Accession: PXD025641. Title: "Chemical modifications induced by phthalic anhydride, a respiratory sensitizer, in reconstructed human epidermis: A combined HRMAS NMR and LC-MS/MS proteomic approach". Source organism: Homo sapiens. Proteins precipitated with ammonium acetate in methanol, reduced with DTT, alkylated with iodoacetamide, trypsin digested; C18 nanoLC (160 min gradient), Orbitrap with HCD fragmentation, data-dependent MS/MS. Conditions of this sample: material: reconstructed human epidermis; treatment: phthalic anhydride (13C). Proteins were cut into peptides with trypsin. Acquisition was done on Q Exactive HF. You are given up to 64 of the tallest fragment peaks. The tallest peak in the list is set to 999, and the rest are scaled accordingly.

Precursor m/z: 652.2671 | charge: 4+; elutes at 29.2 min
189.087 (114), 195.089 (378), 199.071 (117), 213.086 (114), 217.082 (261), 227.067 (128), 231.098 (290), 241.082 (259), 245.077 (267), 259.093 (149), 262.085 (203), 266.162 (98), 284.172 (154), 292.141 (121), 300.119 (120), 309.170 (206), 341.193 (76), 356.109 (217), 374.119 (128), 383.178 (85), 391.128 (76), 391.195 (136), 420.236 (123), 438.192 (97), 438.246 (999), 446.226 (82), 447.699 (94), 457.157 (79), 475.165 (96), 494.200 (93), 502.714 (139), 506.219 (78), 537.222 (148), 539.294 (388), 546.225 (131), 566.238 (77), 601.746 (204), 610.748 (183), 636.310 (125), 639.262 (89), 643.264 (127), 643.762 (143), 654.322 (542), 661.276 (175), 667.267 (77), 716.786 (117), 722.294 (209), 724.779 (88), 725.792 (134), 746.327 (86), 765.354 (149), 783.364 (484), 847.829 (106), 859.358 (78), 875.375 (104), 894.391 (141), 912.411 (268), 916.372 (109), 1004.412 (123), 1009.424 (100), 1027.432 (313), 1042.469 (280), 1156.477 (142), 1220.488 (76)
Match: GHR[+0.9840]HQEEESETEEDEEDTPGHK
Certainty: 70%
Competing matches: GHRHQ[+0.9840]EEESETEEDEEDTPGHK (15%); something unlisted (15%)
Protein's organism: Homo sapiens; Neutral mass: 2605.039 Da
Peak identities, assuming the first:
189.087,internal ES-CO
195.089,b2
199.071,internal ES-H2O
213.086,internal ET-H2O
217.082,internal ES
227.067,internal ED-H2O
231.098,internal ET
241.082,internal EE-H2O
245.077,internal ED
259.093,internal EE
266.162,y2-H2O
284.172,y2
292.141,internal PGH
341.193,y3
356.109,internal EED-H2O
374.119,internal EED
383.178,y7-H2O++
420.236,y4-H2O
438.192,b7++
438.246,y4
447.699,y8-H2O++
475.165,internal EEES
494.200,b8-NH3++
502.714,b8++
537.222,b9-H2O++
539.294,y5
546.225,b9++
601.746,b10-H2O++
610.748,b10++
636.310,y6-H2O
643.264,y11++
643.762,y11++ M+1
654.322,y6
661.276,b11++
716.786,b12-H2O++
725.792,b12++
746.327,b6
765.354,y7-H2O
783.364,y7
847.829,b14++
875.375,b7
894.391,y8-H2O
912.411,y8
1004.412,b8
1009.424,y9-H2O
1027.432,y9
1156.477,y10
1220.488,b10